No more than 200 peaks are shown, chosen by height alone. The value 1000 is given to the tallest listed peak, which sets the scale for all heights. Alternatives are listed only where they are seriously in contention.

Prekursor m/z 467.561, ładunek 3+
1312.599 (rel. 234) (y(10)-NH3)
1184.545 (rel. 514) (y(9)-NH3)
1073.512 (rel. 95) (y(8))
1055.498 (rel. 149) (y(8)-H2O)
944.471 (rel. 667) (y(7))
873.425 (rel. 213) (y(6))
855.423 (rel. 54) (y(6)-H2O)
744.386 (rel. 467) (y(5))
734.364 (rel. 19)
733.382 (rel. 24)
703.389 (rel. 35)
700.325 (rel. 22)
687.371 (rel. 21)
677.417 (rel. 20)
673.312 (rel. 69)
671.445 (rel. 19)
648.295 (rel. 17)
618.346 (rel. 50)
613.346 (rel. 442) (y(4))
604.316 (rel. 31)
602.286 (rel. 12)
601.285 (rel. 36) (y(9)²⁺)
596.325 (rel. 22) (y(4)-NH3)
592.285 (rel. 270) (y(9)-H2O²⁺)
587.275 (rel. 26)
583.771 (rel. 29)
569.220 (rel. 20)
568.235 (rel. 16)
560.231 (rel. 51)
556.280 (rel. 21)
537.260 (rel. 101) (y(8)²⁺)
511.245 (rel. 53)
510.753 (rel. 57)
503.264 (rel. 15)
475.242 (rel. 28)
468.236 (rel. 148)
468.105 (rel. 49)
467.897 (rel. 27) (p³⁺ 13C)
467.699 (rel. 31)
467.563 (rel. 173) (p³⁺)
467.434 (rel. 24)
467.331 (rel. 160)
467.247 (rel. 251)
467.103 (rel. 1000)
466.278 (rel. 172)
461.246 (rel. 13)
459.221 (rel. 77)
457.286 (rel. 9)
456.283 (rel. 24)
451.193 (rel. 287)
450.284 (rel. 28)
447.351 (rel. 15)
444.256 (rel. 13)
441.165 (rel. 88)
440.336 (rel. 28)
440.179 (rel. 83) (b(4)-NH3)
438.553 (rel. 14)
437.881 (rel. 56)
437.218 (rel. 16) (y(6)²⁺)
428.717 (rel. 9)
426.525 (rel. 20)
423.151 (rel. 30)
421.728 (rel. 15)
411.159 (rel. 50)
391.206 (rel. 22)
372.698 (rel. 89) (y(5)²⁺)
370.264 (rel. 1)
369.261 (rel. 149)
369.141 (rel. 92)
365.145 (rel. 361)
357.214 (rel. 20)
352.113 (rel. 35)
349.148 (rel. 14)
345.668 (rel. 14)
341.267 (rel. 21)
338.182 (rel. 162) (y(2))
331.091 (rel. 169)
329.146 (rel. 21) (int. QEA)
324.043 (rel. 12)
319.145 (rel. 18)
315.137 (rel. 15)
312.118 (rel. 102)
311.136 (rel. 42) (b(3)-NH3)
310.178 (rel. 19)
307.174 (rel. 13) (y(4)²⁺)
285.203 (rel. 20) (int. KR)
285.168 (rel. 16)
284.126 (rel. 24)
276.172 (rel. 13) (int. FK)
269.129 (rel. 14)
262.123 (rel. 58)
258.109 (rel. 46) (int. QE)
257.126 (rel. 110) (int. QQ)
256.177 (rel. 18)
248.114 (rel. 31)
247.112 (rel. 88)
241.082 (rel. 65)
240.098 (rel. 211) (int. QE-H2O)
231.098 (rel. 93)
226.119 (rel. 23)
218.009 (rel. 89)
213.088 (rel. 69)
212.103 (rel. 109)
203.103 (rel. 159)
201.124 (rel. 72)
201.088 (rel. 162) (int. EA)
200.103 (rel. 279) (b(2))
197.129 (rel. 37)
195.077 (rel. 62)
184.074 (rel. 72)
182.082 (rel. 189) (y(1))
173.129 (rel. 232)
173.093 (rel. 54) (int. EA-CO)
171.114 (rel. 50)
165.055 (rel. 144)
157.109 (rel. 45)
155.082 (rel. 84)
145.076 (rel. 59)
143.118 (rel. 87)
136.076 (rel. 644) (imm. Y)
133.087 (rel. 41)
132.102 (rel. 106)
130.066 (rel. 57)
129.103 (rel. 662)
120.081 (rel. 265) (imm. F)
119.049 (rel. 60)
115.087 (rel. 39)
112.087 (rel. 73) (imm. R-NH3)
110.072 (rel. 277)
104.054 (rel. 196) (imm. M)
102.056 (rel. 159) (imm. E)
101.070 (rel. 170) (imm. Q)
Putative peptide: AQQEAEMFKRY [99%]
Modified residues: none | Elemental formula: C61H93N17O19S | Calculated monoisotopic mass: 1399.6554 Da | Matched intensity: 47% | Backbone bonds with an ion: 8 of 10 | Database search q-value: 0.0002 | Measured neutral mass: 1399.661 Da | Order not shown by the fragments: A1-Q2, F8-K9

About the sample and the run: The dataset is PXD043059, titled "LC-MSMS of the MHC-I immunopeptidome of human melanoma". Origin (species): Homo sapiens. The sample: extract: MHC class I immunoprecipitated peptides. The spectra come from peptides that were not subjected to protease digestion. For these measurements the instrument was orbitrap.